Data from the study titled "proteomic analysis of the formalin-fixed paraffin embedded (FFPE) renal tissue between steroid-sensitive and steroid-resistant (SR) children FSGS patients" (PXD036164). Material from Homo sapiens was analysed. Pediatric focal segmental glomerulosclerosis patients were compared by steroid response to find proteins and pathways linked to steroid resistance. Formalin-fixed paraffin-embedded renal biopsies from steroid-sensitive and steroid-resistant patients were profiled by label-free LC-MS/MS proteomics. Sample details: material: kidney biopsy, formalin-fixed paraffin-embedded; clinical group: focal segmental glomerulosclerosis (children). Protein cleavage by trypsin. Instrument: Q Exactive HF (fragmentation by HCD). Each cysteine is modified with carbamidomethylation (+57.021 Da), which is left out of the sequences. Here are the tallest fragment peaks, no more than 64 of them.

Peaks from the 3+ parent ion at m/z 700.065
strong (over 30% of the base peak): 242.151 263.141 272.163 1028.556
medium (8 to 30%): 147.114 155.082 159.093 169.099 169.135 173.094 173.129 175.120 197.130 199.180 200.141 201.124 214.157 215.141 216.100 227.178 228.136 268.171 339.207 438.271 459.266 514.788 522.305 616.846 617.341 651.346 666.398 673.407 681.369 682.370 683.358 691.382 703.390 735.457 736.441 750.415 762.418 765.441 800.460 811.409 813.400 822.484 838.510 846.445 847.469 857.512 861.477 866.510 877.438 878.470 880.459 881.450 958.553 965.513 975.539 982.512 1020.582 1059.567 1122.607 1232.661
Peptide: LLRPGEVTPGLSQVEYALR
P(correct): 0.99
Elemental formula: C94H156N26O28 | Theoretical neutral mass: 2097.1582 Da | Intensity explained: 22% | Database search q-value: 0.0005 | From protein: Xaa-Pro aminopeptidase 3 (XPNPEP3, Q9NQH7) | Location: 57-75 | Taxon: Homo sapiens | Observed mass: 2097.173 Da | Termini: one end was not made by the enzyme | Residues whose order the peaks leave open: R3-E6, V7-T8, P9-G10, Y16-L18
Peak assignments: {"175.12": "y1", "522.31": "y4", "651.35": "y5", "750.42": "y6", "878.47": "y7", "965.51": "y8", "1232.66": "y11", "616.85": "y11²⁺", "227.18": "b2", "666.40": "b6", "866.51": "b8", "1020.58": "b10", "861.48": "b16-H2O²⁺", "199.18": "a2", "838.51": "a8"}